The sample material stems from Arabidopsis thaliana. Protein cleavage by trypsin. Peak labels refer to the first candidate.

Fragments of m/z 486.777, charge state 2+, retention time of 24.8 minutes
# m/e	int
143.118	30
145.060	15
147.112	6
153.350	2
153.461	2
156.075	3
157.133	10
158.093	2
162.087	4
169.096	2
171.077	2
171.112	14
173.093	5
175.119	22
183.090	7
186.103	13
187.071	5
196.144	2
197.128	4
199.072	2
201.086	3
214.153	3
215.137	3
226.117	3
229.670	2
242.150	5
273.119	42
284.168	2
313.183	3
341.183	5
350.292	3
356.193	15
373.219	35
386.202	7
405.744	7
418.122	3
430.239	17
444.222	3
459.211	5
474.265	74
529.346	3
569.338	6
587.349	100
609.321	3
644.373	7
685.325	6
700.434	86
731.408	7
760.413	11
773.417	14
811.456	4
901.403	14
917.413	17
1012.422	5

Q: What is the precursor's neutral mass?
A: 971.539 Da. Working: subtract the proton mass 1.00728 from the m/z, then multiply by 2.

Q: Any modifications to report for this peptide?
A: Modifications to report: none.

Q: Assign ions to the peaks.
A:
* 147.112 = y_1 +K
* 474.265 = y_4 +VNN
* 587.349 = y_5 +L
* 700.434 = y_6 +I
* 273.119 = b_3 +ASN
* 386.202 = b_4 +I

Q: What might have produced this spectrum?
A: ASNILVNNK, probability 0.90

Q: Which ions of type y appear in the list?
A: y1, y4, y5 and y6.

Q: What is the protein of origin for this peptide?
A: Cyclin-dependent kinase C-2 C (CDC2C, B5X564), residues 232 to 240; the same sequence is also encoded elsewhere (other genes: 4).

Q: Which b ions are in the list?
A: b3 and b4.